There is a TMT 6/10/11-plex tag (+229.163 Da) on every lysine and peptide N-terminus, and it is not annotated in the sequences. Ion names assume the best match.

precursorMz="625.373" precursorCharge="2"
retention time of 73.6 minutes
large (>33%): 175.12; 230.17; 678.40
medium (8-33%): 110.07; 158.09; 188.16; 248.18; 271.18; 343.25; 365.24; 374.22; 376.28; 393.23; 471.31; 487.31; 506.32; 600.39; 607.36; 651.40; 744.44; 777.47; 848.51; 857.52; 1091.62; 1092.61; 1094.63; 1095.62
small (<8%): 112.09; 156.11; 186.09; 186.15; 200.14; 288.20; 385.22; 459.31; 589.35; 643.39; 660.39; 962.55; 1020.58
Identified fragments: y1 +R at 175.12, y2 +L at 288.20, y6 at 643.39, y7 +T at 744.44, y8 +L at 857.52, b1 +Y at 393.23, b2 +L at 506.32, b3 +T at 607.36, b4 +A at 678.40, b5 +V at 777.47, b6 +A at 848.51, b7 +N at 962.55, y1-NH3 at 158.09, y2-NH3 at 271.18, y3-NH3 at 385.22, b3-H2O at 589.35, b4-H2O at 660.39, a1 at 365.24, AN internal at 186.09, immonium R-NH3 at 112.09, whole tag at 230.17
Peptide call: YLTAVANLR
Conf.: high
Modifications: only the fixed ones; Elemental formula: C54[13C]4H97N14[15N]O15; Calculated monoisotopic mass: 1248.7393 Da; Bonds covered: 8 of 8; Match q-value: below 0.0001; Precursor neutral mass: 1248.731 Da; Residues the ladder does not order: none

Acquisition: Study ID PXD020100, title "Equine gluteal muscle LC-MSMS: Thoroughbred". Sample from Equus caballus. Sample details: strain: Thoroughbred; material: gluteus medius muscle; mixed groups: 5 RER-susceptible and 5 control horses in one TMT11 multiplex. The enzyme used for digestion was trypsin. The peptides were measured on Q Exactive HF.